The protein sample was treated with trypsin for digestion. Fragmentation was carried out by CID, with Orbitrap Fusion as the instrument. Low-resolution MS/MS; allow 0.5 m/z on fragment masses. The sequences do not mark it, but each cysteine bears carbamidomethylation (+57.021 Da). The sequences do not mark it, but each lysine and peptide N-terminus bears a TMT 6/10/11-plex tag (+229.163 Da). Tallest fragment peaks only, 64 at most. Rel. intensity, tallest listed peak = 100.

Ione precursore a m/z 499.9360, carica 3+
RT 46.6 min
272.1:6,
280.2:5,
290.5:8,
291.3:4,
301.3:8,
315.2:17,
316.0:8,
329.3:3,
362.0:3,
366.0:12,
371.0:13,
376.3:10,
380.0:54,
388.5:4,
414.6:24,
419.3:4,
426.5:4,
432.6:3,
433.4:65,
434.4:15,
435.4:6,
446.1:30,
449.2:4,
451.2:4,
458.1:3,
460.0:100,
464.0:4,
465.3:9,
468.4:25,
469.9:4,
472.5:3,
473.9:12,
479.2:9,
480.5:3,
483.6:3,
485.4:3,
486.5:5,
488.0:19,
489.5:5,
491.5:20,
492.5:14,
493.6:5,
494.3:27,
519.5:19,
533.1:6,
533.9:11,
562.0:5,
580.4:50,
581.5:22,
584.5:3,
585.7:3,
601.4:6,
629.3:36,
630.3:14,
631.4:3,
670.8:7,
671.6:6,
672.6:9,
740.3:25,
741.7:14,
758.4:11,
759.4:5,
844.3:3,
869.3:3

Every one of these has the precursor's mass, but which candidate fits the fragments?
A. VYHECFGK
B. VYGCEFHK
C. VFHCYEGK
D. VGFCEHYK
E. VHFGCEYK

Choice A, VYHECFGK. b and y ions with a match: 18 for A, 5 for B, 7 for C, 7 for D and 7 for E.

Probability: 99%
Fragment matches:
- 301.3: a1+
- 315.2: b3++
- 329.3: b1+
- 371.0: y4++ or b4-H2O++
- 376.3: y1+
- 380.0: b4++
- 433.4: y2+
- 434.4: y2+ M+1
- 460.0: b5++
- 580.4: y3+
- 581.5: y3+ M+1
- 601.4: a3+
- 629.3: b3+
- 630.3: b3+ M+1
- 758.4: b4+
- 759.4: b4+ M+1